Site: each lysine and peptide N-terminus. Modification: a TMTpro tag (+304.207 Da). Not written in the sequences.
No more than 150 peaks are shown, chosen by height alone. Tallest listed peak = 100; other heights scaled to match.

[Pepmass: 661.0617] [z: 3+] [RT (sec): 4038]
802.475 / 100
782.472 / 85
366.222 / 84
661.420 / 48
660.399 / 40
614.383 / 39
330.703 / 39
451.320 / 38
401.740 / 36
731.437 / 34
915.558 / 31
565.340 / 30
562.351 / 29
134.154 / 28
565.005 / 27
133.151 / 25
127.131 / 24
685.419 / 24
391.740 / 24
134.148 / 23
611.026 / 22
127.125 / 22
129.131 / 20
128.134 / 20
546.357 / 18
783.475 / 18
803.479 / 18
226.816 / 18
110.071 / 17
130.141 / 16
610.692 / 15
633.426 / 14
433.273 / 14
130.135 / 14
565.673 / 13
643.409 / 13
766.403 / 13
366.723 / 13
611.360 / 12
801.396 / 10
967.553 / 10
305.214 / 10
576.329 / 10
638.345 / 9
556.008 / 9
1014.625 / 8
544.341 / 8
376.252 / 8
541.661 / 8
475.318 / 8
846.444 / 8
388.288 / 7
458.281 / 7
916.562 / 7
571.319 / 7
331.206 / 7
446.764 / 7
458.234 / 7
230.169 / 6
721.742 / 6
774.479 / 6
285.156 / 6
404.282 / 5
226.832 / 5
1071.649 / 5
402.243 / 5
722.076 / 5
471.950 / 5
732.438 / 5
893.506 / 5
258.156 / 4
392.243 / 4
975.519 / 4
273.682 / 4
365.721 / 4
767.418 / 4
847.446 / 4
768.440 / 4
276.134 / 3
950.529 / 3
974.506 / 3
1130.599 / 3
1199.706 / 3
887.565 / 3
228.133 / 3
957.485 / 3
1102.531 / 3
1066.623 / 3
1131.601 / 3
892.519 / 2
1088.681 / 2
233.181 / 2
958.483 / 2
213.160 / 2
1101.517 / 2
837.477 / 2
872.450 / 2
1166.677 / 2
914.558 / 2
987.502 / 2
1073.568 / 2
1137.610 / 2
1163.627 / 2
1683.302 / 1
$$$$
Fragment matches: 127.125 = tag reporter; 127.131 = tag reporter; 128.134 = tag reporter; 129.131 = tag reporter; 130.135 = tag reporter; 130.141 = tag reporter; 133.151 = tag reporter; 134.148 = tag reporter; 134.154 = tag reporter; 213.160 = internal IV; 228.133 = internal LN; 285.156 = internal VGQ; 305.214 = cleaved tag; 391.740 = y4(2+); 392.243 = y4(2+) M+1; 433.273 = b2; 451.320 = y1; 546.357 = b3; 614.383 = y2; 685.419 = y3; 731.437 = b5; 732.438 = b5 M+1; 774.479 = a6; 782.472 = y4; 783.475 = y4 M+1; 802.475 = b6; 803.479 = b6 M+1; 887.565 = a7; 893.506 = y5-NH3; 915.558 = b7; 916.562 = b7 M+1; 950.529 = y6-NH3; 967.553 = y6; 1014.625 = b8; 1066.623 = y7; 1071.649 = b9; 1199.706 = b10
Putative IDs:
1) GALNAAIVGQPAYK, 98%
PTMs: only the fixed ones
Chemical formula: C78[13C]14H151N19[15N]4O24
Calculated monoisotopic mass: 1980.1653 Da

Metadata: Proteins were proteolysed with trypsin. Acquisition instrument: Orbitrap Fusion Lumos.